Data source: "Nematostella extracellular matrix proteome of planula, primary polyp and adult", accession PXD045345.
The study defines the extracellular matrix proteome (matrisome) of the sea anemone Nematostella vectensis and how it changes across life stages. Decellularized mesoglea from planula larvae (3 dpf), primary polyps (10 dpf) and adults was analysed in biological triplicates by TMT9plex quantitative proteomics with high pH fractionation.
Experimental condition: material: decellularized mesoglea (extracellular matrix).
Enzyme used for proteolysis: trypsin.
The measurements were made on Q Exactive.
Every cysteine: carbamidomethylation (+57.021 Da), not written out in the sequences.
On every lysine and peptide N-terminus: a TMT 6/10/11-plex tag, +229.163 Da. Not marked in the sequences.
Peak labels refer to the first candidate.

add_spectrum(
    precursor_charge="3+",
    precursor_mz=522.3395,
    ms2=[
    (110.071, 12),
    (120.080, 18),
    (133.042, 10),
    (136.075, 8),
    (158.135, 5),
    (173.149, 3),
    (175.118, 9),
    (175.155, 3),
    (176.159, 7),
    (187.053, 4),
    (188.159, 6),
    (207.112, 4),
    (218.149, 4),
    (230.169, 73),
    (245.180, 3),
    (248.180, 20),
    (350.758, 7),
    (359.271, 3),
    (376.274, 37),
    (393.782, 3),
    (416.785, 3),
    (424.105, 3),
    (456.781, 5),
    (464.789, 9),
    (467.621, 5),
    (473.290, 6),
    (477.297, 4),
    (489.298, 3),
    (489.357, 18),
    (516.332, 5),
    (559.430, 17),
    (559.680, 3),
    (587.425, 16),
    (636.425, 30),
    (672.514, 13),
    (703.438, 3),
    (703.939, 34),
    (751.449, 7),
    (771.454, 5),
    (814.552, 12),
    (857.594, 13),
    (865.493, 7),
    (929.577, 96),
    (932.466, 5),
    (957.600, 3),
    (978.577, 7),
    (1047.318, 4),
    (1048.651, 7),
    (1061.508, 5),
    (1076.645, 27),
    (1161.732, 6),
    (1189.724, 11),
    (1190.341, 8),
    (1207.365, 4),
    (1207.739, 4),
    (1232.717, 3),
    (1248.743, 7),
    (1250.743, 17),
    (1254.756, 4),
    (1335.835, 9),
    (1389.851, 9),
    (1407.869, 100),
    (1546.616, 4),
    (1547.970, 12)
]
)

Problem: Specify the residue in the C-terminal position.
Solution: Lysine, symbol K.

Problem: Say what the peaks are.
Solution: y1 376.274 | y2 489.357 | y2^2 245.180 | y3 636.425 | y4 751.449 | y5 865.493 | y6 978.577 | b1 587.425 | b2^2 350.758 | b3 814.552 | b4 929.577 | b5 1076.645 | b6 1189.724 | b4-NH3^2 456.781 | a1 559.430 | a2 672.514 | a5 1048.651 | a6 1161.732 | precursor-H2O^3 516.332 | Imm-F 120.080 | tag ion 230.169

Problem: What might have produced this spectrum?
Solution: KLNDFIK
Confidence in the match: 99%

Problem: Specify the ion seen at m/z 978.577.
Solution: The identity of the m/z 978.577 peak is y6: the last 6 residues (LNDFIK), charge 1+.

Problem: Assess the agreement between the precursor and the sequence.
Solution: Referenced to the computed m/z of 522.3392, the error is +0.6 ppm.

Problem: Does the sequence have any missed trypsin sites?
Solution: It contains 1, located after K1.

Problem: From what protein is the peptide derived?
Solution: Uncharacterized protein (NEMVEDRAFT_v1g158412, A7RGP8), residues 293 to 299.